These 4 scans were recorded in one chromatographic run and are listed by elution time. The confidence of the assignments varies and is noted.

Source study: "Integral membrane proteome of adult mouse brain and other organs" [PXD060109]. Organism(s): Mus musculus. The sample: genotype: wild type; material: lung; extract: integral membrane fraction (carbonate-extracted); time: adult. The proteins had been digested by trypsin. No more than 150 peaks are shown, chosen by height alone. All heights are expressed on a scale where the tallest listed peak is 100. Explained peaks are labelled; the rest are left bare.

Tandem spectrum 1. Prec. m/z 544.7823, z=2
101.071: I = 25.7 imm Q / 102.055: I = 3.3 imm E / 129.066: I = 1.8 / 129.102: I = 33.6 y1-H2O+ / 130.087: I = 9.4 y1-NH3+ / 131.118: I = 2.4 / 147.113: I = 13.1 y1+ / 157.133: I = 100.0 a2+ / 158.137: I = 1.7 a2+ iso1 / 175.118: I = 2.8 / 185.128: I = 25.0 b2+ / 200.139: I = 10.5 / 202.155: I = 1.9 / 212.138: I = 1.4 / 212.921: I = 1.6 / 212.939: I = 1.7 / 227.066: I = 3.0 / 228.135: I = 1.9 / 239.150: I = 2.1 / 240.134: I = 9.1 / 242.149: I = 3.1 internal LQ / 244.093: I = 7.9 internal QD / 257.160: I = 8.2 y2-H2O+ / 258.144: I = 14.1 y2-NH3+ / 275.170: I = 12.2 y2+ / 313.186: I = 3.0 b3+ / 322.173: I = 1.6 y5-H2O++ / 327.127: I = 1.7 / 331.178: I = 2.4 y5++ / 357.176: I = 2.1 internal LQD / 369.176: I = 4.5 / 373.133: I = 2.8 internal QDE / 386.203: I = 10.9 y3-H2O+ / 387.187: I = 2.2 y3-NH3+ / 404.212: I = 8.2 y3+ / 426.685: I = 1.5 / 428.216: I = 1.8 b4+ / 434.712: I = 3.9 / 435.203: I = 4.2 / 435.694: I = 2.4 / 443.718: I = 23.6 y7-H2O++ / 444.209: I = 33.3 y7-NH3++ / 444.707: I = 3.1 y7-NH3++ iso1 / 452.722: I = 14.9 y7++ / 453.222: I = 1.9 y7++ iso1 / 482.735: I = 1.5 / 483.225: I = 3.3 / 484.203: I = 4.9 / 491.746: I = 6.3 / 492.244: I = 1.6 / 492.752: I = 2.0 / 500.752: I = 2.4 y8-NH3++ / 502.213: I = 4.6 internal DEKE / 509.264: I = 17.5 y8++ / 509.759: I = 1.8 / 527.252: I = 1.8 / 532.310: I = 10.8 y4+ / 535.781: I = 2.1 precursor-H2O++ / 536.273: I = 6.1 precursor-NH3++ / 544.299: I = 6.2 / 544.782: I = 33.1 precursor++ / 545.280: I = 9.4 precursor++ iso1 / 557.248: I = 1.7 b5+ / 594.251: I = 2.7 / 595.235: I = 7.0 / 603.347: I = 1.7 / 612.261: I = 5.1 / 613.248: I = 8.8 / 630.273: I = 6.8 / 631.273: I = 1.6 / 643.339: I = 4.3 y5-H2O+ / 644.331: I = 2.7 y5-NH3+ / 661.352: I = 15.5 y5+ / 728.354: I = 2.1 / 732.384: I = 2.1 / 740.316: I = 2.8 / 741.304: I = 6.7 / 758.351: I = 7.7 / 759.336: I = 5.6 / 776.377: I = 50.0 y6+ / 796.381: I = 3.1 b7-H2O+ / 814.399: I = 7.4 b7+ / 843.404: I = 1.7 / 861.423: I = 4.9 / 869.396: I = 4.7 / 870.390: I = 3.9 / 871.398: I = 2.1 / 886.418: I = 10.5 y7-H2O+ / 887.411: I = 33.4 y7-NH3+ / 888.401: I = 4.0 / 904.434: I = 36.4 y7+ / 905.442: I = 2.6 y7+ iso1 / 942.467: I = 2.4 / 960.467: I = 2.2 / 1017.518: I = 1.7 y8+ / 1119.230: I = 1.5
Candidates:
1) ALQDEKEQK	almost certain, 99%

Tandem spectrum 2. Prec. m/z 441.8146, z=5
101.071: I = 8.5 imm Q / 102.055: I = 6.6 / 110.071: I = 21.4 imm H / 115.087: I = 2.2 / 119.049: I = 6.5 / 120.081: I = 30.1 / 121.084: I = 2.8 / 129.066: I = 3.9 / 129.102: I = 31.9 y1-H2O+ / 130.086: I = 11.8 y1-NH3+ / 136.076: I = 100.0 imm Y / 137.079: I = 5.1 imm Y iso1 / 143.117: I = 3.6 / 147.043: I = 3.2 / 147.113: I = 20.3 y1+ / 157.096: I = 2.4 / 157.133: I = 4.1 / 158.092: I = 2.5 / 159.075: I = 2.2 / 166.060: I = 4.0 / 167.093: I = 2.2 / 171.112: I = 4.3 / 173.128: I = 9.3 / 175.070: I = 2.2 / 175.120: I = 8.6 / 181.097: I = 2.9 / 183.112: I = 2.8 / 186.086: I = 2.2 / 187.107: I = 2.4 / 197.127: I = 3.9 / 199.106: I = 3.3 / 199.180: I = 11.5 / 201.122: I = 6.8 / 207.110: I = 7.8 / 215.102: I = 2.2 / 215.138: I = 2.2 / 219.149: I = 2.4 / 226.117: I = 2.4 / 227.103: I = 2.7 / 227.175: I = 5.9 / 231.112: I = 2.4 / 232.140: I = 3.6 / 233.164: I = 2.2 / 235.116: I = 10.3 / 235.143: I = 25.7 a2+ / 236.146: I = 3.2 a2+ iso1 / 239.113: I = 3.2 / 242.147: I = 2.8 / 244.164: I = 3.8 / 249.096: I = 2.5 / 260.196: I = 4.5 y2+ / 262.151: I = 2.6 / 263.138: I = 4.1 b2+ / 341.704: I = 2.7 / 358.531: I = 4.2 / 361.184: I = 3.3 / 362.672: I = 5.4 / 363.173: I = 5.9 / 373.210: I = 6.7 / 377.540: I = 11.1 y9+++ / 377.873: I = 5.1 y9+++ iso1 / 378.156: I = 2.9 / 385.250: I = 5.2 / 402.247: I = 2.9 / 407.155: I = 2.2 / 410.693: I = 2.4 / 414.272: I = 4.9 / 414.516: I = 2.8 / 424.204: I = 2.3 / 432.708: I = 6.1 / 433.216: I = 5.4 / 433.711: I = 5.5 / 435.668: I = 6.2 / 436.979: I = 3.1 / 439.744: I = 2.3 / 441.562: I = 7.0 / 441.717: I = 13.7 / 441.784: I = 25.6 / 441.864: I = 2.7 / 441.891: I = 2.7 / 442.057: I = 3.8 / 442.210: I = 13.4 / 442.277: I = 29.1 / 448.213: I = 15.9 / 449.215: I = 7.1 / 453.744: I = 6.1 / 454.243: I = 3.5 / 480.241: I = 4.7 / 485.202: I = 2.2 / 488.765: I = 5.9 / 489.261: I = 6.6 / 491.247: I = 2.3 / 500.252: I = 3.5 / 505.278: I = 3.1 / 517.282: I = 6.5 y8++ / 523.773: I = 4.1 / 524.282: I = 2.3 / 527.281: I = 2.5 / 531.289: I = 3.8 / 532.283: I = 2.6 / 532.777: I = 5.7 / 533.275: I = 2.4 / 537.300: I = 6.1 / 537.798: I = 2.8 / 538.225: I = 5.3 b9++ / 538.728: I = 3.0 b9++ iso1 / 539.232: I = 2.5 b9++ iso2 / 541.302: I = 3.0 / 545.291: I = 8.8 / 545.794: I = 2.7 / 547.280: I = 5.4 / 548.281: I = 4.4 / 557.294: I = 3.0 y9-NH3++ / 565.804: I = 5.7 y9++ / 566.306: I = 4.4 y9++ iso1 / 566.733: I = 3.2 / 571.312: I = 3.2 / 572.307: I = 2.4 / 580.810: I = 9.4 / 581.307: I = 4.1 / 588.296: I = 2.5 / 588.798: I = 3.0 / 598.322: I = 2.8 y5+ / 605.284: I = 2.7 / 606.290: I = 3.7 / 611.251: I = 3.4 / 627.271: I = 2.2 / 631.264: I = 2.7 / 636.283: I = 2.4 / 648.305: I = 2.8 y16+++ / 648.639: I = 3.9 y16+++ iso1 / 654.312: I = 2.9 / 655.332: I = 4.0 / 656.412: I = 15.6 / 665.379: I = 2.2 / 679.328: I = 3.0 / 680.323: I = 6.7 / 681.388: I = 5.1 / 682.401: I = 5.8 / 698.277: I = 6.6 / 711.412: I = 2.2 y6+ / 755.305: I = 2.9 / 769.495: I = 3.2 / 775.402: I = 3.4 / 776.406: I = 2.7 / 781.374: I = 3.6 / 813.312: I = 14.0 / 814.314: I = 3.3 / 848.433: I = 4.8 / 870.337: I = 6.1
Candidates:
1) YVDSSHDRDPH(+57.02)QLNSHLK	less likely, 15%
2) YVDSSHDRDPHQLNSH(+57.02)LK	less likely, 10%
The doubt is over which residue is modified.

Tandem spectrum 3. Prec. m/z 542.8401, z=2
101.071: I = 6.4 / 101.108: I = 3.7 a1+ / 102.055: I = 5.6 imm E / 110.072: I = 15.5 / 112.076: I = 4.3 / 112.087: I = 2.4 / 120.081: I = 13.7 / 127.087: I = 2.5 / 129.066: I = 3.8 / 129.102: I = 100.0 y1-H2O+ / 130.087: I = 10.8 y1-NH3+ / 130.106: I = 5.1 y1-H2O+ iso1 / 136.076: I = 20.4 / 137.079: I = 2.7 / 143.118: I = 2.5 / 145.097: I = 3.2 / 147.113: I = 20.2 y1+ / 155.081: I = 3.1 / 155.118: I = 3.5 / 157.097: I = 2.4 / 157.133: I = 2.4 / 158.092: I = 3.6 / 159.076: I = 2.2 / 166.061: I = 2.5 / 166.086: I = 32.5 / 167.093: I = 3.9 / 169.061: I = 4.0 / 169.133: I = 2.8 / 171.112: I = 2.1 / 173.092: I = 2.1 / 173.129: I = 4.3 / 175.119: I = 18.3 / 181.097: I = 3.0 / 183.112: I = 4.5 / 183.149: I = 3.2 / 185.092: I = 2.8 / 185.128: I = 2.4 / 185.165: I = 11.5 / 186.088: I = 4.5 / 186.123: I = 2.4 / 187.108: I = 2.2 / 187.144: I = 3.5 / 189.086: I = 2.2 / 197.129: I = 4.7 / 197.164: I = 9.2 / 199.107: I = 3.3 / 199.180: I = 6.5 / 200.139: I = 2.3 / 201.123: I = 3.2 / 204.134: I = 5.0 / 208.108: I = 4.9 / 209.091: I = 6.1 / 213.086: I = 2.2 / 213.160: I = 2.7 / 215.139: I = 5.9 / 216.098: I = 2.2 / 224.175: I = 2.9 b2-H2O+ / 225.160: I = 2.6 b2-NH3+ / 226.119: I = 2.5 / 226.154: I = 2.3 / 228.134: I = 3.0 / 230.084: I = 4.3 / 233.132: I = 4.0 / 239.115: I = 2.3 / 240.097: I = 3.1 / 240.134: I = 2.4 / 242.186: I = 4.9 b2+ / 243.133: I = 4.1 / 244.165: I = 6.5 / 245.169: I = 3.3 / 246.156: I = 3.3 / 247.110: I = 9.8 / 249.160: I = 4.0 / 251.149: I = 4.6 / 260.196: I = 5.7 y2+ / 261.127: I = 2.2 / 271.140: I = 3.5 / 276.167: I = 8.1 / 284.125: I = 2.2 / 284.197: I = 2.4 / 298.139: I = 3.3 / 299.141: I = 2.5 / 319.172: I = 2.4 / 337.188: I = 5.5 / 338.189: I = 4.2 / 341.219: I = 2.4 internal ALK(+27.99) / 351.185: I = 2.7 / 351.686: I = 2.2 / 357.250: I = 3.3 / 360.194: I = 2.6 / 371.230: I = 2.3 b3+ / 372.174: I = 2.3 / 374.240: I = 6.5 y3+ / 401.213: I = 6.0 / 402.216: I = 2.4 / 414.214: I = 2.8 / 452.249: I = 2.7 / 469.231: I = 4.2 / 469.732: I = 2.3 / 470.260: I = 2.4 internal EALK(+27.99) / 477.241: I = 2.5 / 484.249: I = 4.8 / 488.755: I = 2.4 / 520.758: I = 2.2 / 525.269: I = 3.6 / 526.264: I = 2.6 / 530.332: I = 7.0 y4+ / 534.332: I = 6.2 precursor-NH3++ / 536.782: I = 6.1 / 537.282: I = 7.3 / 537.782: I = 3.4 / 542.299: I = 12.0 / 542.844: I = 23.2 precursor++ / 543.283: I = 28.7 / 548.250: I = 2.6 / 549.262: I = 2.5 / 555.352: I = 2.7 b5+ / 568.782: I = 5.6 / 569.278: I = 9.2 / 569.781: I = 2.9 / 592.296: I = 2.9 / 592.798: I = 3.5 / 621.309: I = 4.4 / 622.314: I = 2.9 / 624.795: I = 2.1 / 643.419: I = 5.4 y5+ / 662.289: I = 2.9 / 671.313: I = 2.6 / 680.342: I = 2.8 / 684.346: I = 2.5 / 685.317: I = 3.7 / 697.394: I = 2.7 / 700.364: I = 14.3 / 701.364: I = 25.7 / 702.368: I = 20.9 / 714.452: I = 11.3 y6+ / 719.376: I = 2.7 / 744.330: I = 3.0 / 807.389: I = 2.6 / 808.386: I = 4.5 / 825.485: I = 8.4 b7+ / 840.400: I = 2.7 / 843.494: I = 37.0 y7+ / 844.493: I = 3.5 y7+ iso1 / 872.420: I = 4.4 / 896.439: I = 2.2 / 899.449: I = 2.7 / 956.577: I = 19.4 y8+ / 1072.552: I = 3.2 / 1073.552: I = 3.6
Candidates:
1) KIEALK(+27.99)NLK	highly likely, 90%

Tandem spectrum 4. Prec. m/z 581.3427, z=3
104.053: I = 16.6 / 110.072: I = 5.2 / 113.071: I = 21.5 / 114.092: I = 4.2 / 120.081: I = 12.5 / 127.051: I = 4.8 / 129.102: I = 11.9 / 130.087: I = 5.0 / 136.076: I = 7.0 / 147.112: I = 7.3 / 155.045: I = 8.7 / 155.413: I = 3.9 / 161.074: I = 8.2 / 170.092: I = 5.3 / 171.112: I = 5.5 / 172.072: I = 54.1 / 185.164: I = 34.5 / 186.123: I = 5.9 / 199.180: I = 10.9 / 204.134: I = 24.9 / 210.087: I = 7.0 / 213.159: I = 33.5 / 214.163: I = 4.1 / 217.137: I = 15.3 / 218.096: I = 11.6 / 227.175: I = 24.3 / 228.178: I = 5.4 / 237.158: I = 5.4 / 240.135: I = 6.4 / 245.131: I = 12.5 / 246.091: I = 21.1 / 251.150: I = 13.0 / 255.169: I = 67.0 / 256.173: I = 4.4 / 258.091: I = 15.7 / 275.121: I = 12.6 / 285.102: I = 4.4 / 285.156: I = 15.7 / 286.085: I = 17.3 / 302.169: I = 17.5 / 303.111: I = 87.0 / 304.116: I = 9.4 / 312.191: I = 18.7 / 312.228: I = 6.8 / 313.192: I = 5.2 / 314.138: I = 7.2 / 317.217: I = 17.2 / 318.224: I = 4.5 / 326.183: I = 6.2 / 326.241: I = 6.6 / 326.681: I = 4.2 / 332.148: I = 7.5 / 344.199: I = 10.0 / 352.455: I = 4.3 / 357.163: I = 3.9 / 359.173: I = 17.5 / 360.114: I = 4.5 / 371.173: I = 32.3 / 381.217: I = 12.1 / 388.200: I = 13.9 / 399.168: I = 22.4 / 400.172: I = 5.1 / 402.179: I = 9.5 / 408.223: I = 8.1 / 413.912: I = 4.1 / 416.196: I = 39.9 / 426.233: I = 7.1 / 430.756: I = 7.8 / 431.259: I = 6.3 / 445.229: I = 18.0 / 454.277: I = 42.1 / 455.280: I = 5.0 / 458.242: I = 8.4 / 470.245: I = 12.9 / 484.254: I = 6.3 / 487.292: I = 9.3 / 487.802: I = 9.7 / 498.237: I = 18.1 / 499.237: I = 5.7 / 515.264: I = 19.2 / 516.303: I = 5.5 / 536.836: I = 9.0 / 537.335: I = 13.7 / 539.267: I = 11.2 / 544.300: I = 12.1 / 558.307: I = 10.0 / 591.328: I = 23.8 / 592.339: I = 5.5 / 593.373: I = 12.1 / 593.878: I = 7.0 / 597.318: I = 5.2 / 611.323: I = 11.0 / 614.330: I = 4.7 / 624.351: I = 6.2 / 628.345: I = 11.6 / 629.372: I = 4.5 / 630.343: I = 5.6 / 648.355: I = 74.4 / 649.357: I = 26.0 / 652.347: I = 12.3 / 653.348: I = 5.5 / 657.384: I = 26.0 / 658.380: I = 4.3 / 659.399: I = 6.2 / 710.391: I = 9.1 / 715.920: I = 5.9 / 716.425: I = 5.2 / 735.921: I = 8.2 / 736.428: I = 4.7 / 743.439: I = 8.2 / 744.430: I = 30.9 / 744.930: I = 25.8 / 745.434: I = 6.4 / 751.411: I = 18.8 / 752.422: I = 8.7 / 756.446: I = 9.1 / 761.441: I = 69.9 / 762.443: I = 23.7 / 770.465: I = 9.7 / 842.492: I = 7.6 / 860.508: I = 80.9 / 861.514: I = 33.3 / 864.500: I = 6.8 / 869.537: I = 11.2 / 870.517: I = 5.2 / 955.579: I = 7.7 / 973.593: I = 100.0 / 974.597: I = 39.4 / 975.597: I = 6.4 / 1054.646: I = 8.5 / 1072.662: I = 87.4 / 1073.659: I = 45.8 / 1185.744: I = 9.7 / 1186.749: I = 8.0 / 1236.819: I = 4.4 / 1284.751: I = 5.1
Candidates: not identified